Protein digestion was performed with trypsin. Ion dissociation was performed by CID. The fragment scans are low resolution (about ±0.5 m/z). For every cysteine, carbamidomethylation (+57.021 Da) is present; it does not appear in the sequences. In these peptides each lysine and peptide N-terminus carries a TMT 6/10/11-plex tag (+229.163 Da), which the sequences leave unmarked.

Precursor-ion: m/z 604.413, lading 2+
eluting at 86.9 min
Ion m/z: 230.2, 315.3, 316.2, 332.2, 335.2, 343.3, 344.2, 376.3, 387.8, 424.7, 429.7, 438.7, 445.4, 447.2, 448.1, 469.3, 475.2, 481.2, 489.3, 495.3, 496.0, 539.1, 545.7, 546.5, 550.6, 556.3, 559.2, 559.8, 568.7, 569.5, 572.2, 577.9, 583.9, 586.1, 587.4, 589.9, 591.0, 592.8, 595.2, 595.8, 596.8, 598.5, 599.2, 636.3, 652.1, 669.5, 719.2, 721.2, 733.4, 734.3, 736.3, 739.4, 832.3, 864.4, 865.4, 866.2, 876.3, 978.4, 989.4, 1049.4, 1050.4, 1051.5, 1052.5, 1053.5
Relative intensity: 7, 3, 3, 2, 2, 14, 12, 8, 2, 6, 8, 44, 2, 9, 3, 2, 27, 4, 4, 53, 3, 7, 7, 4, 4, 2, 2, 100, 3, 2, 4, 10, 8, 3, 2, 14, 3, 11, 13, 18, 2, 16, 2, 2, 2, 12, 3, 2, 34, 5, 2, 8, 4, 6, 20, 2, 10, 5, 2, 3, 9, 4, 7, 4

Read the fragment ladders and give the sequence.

The neutral mass of the precursor (m/z 604.413, 2+) is 1206.811 Da.

y-ion series, C-terminus onward, starting at 19.018 (water plus a proton):
y1 376.3: +357.3 = K(+229.16)
y2 475.2: +98.9 = V
y3 572.2: +97.0 = P
y4 669.5: +97.3 = P
y6 865.4: +195.9 = possibly P + V (order not shown)
Going from the last y ion to the whole peptide (MH+): 342.4 = L/I with the terminal +229.16

b ions, from the N-terminus, starting at a proton (1.007):
b1 343.3: +342.3 = L/I with the terminal +229.16
b(n) 636.3: +293.0 = possibly H + R (order not shown)
b(n) 733.4: +97.1 = P
How far from the last b ion to MH+ minus water? 456.4 = possibly K(+229.16) + V (order not shown)

These singly charged ions give only part of the sequence: L<195.9>PPVK. Leu and Ile weigh the same, so both are written L.

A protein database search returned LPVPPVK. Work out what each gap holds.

PV accounts for the 195.9 gap (calc. 196.121).
Its calculated mass is 1206.811 Da, and the precursor gives 1206.811.

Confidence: probable
Interpreted peaks:
315.3,a1
335.2,y4++
343.3,b1
376.3,y1
475.2,y2
572.2,y3
595.2,precursor-H2O++
636.3,b4
669.5,y4
733.4,b5
734.3,b5 M+1
865.4,y6
866.2,y6 M+1